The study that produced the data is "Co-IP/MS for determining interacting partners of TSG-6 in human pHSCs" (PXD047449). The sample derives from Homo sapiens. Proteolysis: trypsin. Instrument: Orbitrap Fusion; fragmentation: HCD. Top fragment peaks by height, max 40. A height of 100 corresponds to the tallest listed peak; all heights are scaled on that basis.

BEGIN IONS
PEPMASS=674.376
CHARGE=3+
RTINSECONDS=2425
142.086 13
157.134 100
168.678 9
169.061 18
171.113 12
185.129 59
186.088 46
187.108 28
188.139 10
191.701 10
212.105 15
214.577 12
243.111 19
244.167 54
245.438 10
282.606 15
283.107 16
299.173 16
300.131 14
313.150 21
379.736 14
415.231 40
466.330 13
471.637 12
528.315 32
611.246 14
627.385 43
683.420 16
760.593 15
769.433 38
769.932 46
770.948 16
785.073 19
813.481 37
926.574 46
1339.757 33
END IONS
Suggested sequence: ALGQNPTNAEVLK(cm)VLGNPK (likely, 75%)
Peak assignments: 157.134 -> a2, 171.113 -> int. LG, 185.129 -> b2, 186.088 -> int. GQ, 212.105 -> int. NP, 243.111 -> int. QN, 244.167 -> y2, 299.173 -> int. LGQ, 300.131 -> int. GQN, 313.150 -> int. NPT, 415.231 -> y4, 528.315 -> y5, 627.385 -> y6, 769.433 -> y14(2+), 769.932 -> y14(2+)+i, 813.481 -> y7, 926.574 -> y8, 1339.757 -> y12